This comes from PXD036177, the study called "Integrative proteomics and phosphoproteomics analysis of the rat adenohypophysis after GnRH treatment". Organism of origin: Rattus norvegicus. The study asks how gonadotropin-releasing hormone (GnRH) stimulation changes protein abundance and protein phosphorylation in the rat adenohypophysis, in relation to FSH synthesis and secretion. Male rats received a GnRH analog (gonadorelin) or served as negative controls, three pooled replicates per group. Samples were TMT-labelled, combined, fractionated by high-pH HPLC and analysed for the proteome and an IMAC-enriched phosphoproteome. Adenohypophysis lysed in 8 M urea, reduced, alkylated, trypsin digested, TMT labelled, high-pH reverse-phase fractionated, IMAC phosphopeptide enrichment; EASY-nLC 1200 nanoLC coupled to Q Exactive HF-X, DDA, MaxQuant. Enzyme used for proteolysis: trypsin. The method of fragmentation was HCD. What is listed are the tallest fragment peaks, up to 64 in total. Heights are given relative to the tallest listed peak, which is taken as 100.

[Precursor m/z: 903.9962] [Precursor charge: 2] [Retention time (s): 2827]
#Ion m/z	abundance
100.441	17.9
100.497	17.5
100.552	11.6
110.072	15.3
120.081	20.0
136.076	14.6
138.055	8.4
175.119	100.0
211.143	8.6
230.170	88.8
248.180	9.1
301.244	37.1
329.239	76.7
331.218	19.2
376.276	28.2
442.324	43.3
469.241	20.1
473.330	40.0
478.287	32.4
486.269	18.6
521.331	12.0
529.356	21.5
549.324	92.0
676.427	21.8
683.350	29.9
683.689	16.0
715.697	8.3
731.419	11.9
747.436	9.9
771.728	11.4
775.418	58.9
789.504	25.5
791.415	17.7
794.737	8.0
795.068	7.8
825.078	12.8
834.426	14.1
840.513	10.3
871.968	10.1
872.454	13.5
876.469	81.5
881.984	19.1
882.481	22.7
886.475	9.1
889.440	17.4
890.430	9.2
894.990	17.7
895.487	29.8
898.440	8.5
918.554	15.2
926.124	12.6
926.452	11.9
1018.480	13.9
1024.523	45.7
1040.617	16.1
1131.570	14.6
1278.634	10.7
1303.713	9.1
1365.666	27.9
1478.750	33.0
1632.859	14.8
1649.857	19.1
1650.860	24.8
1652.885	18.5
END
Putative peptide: (+229.16)-VISFIENTSTPVDR (almost certain)
Mods: a TMT 6/10/11-plex tag on the N-terminus
Elemental formula: C77[13C]4H132N19[15N]O26
Theoretical neutral mass: 1805.9726 Da
Share of listed intensity explained: 44%
Protein: TBC1 domain family member 23 (Tbc1d23, D4AAH9)
Species: Rattus norvegicus
Peak identities: immonium F at 120.081; y1 at 175.119; cleaved tag at 230.170; a1 at 301.244; b1 at 329.239; b2 at 442.324; y4-NH3 at 469.241; y4 at 486.269; b3 at 529.356; b4 at 676.427; b5 at 789.504; y8 at 889.440; parent-H2O(2+) at 894.990; parent-NH3(2+) at 895.487; b6 at 918.554; y9 at 1018.480; y10 at 1131.570; y11 at 1278.634; b10-H2O at 1303.713; y12 at 1365.666; y13 at 1478.750; b13 at 1632.859